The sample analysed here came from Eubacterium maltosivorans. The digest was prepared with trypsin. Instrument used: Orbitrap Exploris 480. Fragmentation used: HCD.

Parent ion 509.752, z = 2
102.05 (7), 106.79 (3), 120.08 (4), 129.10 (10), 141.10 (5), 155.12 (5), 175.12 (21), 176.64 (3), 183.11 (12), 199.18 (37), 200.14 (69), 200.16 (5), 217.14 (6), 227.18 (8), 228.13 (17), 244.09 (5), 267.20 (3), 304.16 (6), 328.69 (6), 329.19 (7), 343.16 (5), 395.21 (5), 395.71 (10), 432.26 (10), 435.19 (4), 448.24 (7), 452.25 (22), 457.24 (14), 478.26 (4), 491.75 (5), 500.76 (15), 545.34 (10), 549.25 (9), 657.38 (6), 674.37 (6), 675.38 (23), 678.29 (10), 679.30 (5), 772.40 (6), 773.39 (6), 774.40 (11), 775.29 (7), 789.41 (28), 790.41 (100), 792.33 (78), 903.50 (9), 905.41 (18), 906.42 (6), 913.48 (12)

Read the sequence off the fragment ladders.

Given a precursor m/z of 509.752 and a charge of 2+, the neutral mass equals 1017.489 Da.

The y ions, taken from the C-terminus, build up from water plus a proton (19.018):
y1 175.12: +156.10 = R
y2 304.16: +129.04 = E
y4 549.25: +245.09 = a gap that may be M + N (this step gives no order)
y5 678.29: +129.04 = E
y6 792.33: +114.04 = N
y7 905.41: +113.08 = L/I
What remains between the final y ion and the whole peptide (MH+)? 113.09 = L/I

What the steps support is LLNE{245.09}ER; they leave the rest open. L = Leu or Ile.

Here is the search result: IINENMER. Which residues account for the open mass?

The gap of 245.09 is NM, calculated 245.083.
Its calculated mass is 1017.491 Da, and the precursor gives 1017.489.

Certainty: 99%
Peak identities: 175.12 y1; 304.16 y2; 549.25 y4; 678.29 y5; 792.33 y6; 905.41 y7; 227.18 b2; 452.25 b4-H2O; 199.18 a2; 102.05 imm. E
Probable co-eluting peptide: NLDELKER, 2+, precursor 508.77. Ions: 228.13 b2; 343.16 b3; 432.26 y3; 545.34 y4; 789.41 y6